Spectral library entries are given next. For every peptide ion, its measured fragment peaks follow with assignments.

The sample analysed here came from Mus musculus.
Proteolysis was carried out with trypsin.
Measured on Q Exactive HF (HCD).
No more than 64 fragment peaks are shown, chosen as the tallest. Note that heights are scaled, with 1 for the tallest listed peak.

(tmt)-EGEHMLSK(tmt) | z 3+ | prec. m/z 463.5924
172.116 : 0.035
173.150 : 0.019
186.153 : 0.018
193.109 : 0.010
217.137 : 0.077
221.104 : 0.025
230.171 : 0.244 = tag ion
230.177 : 0.019
301.422 : 0.048
301.433 : 0.017
318.669 : 0.024
324.131 : 0.011 = internal GEH
327.674 : 0.096
331.217 : 0.035 = a1
341.672 : 0.127 = b4^2
359.213 : 0.089 = b1
376.275 : 0.141 = y1
416.234 : 0.170 = b2
433.261 : 0.017
517.282 : 0.407 = a3
544.275 : 0.010
545.277 : 1.000 = b3
576.392 : 0.261 = y3
638.346 : 0.010
654.341 : 0.148 = a4
682.337 : 0.168 = b4
707.433 : 0.078 = y4
724.883 : 0.011
Reliability: very strong